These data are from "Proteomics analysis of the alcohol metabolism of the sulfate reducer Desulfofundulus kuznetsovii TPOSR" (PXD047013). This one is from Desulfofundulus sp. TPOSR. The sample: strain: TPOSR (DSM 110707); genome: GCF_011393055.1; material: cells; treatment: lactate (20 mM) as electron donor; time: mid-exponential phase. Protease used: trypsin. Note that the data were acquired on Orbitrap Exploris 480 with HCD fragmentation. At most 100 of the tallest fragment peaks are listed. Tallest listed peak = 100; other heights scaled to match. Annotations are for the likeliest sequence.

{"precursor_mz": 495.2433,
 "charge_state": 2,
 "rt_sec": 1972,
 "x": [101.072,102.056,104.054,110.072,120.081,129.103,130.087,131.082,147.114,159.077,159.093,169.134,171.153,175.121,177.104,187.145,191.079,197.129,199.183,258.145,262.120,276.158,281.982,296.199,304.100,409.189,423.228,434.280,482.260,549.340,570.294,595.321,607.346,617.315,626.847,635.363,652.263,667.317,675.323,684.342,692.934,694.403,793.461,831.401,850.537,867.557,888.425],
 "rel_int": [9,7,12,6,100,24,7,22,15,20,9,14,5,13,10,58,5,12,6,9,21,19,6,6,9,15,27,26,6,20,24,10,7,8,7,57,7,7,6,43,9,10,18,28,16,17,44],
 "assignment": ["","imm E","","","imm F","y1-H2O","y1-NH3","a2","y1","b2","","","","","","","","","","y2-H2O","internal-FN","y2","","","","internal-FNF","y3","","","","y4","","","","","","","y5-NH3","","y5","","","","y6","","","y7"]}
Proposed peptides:
1. TGFNFFEK 0.99
Elemental formula: C48H64N10O13
Monoisotopic mass: 988.4654 Da
Precursor mass error: +6.7 ppm
Matched intensity: 52%
Protein: Predicted site-specific integrase-resolvase (SAMN02745219_02092, A0A1M6LS02)
Order not shown by the fragments: none